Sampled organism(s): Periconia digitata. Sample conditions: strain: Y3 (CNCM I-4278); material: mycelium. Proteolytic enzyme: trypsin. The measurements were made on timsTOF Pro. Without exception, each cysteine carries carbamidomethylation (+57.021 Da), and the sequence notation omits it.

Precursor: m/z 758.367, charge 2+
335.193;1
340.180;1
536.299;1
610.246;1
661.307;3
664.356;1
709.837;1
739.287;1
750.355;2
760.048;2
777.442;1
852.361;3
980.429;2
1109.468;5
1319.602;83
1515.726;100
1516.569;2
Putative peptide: PVPIEQIECDTSK
P(correct): 0.99
Could also be: nothing close
Elemental formula: C64H106N16O24S
Cleavages seen: 8 of 12
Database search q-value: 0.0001
Protein: GPI transamidase component GPI16 (PDIGIT_LOCUS5112, A0A9W4UAH9)
Protein positions: 257-269
Observed mass: 1514.719 Da
Residues whose order the peaks leave open: P3-I4, C9-D10, T11-K13
Assignments:
1515.726,parent
1319.602,y(11)
1109.468,y(9)
852.361,y(7)
980.429,y(8)
739.287,y(6)
664.356,b(6)
709.837,y(12)^2+
536.299,b(5)
777.442,b(7)
335.193,y(3)
610.246,y(5)